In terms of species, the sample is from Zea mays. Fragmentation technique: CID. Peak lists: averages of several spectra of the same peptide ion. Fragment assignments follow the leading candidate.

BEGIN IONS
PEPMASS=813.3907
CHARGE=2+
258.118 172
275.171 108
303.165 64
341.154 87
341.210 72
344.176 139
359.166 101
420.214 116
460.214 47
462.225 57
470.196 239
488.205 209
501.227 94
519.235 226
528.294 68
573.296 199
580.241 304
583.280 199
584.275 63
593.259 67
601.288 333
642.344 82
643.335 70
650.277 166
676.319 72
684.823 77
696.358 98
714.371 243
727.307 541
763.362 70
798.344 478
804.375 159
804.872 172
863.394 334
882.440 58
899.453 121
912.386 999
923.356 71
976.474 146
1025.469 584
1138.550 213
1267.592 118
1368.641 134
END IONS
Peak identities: 912.386 (y8) | 1025.469 (y9) | 727.307 (y6) | 798.344 (y7) | 601.288 (b5) | 580.241 (y5) | 714.371 (b6) | 470.196 (b4-18) | 1138.550 (y10) | 488.205 (b4) | 583.280 (b5-18) | 573.296 (a5) | 258.118 (b2) | 804.872 (precursor-17^2) | 804.375 (precursor-18^2) | 344.176 (int(TEL)) | 1368.641 (y12) | 899.453 (b8) | 1267.592 (y11) | 420.214 (y4) | 359.166 (b3) | 696.358 (b6-18) | 341.154 (b3-18) | 684.823 (y12^2) | 341.210 (int(LLN)) | 584.275 (b5-18+i) | 460.214 (a4)
ID: AWTELLNAFC(+57.02)TSGR
Confidence: 99%
Mods: carbamidomethylation on C10; Molecular formula: C71H108N20O22S; Matched intensity: 78%; Stretches of unproven order: A1-W2, T11-R14